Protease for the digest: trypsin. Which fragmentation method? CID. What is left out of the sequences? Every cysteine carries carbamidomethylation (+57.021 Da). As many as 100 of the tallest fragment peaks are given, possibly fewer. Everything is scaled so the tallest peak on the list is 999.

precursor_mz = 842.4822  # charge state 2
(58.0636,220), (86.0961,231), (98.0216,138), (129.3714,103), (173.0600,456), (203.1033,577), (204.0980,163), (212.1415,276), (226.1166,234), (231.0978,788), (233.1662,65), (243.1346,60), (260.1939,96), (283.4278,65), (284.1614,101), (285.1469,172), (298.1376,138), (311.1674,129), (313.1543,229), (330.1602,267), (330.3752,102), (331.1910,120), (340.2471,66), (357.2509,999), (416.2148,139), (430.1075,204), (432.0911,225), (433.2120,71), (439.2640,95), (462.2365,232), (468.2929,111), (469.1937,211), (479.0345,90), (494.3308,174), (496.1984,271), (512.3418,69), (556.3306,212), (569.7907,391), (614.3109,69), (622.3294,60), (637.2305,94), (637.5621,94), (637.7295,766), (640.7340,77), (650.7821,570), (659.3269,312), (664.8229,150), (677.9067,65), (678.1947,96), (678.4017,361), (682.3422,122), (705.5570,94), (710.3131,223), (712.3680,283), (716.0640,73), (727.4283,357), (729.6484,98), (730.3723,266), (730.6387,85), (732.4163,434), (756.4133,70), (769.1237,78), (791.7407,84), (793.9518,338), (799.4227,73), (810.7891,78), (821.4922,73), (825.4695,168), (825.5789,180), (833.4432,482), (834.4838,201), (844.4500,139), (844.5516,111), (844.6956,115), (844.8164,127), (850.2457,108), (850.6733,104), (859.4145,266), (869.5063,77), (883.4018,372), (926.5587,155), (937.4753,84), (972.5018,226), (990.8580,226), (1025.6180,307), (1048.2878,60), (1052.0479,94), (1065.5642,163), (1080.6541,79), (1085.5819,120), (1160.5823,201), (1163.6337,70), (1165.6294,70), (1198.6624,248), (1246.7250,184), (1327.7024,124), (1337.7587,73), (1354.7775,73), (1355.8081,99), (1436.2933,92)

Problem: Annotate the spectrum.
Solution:
- 357.2509: y3
- 231.0978: b2
- 203.1033: a2
- 727.4283: y13^2+
- 659.3269: b6
- 1025.6180: y9
- 712.3680: b7-18
- 330.1602: b3
- 730.3723: b7
- 859.4145: b8
- 1198.6624: b11
- 86.0961: immonium L/I
- 972.5018: b9
- 1327.7024: b12
- 1085.5819: b10
- 260.1939: y2
- 1354.7775: y12
- 1337.7587: y12-17
- 677.9067: y12^2+

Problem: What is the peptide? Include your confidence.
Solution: TEVSNKAELLLEPLK
Certainty: 0.99

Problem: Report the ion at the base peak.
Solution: m/z 357.2509 represents y3, namely the last 3 residues (PLK), charge 1+.

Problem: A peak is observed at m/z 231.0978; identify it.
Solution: The peak at m/z 231.0978 is assigned to b2, which represents the first 2 residues (TE), charge 1+.

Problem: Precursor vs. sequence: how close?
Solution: Taking 842.4800 as the calculated m/z, the error equals +2.6 ppm.